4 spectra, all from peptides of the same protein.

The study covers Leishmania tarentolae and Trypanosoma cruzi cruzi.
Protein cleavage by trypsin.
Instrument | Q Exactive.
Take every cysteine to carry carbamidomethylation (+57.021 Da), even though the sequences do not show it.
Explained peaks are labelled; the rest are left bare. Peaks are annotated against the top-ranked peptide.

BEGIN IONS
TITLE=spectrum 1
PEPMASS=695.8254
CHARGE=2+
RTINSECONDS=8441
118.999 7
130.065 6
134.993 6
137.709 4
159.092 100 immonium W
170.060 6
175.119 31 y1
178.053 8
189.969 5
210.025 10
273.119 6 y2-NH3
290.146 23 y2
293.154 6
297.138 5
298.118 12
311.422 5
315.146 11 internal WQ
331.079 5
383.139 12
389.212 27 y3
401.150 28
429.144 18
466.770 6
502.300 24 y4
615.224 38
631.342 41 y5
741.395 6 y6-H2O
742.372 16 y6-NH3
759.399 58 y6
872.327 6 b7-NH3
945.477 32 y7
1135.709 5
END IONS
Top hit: CDGLWQELVDR
Conf.: near certain
Also possible: none close

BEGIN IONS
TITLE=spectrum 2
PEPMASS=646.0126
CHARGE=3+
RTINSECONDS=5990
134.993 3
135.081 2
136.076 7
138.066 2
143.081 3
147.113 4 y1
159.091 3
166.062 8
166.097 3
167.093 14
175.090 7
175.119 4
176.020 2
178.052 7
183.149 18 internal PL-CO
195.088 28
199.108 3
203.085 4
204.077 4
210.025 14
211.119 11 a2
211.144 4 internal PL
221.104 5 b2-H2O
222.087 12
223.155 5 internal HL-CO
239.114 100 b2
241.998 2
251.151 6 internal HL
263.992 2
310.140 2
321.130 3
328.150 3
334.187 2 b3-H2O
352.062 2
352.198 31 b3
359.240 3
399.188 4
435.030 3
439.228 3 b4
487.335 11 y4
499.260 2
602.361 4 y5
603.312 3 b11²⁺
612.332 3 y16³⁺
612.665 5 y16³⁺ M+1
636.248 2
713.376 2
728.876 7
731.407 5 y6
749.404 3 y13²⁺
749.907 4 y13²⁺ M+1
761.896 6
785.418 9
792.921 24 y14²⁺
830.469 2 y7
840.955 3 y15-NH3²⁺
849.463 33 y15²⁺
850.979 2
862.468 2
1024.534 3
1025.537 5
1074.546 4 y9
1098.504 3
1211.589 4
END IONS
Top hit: THLSGPLRDEVEDALRK
Conf.: near certain
Also possible: none close

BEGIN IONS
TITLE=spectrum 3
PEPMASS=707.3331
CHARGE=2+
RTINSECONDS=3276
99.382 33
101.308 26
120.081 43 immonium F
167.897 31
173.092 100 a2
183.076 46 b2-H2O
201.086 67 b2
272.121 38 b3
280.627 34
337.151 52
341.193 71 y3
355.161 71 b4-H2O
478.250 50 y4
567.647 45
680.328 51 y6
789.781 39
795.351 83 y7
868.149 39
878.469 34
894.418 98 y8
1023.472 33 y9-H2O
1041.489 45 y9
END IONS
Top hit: EAATFVDAMHHGK
Conf.: near certain
Also possible: none close

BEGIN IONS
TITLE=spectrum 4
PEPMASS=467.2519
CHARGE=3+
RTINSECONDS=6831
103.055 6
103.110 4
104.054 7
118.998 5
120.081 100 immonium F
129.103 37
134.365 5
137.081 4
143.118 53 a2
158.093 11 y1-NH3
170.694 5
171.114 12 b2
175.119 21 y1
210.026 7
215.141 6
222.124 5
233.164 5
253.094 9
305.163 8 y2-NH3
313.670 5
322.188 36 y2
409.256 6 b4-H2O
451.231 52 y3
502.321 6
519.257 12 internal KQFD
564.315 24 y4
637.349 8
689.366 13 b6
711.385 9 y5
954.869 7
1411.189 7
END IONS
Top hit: AVKQFDFIEFR
Conf.: near certain
Also possible: none close

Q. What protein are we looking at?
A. Pentacotripeptide-repeat region of PRORP domain-containing protein (LtaPh_2904451, A0A640KL19, Leishmania tarentolae).

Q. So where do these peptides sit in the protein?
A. EAATFVDAMHHGK (103-115), CDGLWQELVDR (286-296), THLSGPLRDEVEDALRK (354-370), AVKQFDFIEFR (384-394).

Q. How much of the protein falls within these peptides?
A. 52 out of 564 residues (9%).